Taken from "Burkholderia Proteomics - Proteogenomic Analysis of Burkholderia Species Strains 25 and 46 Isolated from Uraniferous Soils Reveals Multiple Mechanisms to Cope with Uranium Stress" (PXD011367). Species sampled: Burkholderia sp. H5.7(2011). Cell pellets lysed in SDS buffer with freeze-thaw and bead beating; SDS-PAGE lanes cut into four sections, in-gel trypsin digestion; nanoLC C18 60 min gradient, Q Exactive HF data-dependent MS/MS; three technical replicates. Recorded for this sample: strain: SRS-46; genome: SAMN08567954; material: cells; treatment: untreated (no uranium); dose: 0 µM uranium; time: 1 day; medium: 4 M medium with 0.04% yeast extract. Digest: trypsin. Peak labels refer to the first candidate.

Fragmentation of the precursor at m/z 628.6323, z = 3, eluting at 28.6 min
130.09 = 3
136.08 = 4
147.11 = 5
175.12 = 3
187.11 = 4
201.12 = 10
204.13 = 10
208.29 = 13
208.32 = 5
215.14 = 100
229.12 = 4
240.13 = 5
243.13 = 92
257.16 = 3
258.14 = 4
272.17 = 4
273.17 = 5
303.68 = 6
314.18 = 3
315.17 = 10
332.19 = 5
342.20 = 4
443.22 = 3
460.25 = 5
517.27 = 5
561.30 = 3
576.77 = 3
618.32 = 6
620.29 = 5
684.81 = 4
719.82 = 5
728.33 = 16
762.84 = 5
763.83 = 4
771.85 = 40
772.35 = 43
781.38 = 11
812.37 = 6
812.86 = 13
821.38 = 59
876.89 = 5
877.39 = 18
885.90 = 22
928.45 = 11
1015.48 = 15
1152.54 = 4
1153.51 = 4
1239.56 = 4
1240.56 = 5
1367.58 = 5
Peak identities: no assignments
Hits: no confident match